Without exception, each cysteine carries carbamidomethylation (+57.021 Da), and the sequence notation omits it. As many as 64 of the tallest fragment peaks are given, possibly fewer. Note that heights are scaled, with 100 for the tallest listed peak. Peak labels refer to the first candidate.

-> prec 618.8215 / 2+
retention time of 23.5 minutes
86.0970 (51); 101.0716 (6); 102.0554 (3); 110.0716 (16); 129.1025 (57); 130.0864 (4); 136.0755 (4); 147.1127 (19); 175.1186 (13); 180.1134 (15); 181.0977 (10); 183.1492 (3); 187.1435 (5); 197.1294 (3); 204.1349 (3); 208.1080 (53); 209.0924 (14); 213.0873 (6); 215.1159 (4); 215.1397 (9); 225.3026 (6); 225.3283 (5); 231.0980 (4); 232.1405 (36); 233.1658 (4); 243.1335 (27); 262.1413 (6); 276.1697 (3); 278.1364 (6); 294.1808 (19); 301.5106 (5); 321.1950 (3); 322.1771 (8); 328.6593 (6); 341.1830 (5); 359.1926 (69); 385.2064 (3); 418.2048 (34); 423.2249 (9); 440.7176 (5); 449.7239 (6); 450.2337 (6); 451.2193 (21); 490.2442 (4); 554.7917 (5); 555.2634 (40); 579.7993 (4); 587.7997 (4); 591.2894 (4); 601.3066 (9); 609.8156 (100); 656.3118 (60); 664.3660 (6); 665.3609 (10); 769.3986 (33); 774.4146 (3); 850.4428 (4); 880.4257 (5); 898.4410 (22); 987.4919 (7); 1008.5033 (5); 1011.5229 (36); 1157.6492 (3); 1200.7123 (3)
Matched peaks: imm. L/I at 86.10; a1 at 101.07; imm. E at 102.06; imm. H at 110.07; y1 at 175.12; internal IT-CO at 187.14; internal IT-H2O at 197.13; b2-H2O at 208.11; b2-NH3 at 209.09; y2-NH3 at 215.12; internal IT at 215.14; y2 at 232.14; internal IE at 243.13; y5++ at 278.14; b3-H2O at 321.20; b3-NH3 at 322.18; y6++ at 328.66; y4 at 418.20; y8-H2O++ at 440.72; y8++ at 449.72; b4-H2O at 450.23; b4-NH3 at 451.22; y10++ at 554.79; y5 at 555.26; precursor-H2O++ at 609.82; y6 at 656.31; b6-H2O at 664.37; y7 at 769.40; y8-H2O at 880.43; y8 at 898.44; b9-H2O at 987.49; y9 at 1011.52
Peptide: QPIEITHGEGR
Confidence in the match: almost certain
Calculated mass: 1235.6258 Da; Precursor mass error: +2.1 ppm; Share of listed intensity explained: 67%; Bonds covered: 9 of 10; Order taken from the database: G8-E9

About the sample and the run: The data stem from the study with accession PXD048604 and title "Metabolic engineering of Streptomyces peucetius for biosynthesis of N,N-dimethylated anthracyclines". Organism of origin: Streptomyces peucetius subsp. caesius. Enzymatic digestion was performed using trypsin. Instrument = Q Exactive HF; fragmentation = HCD.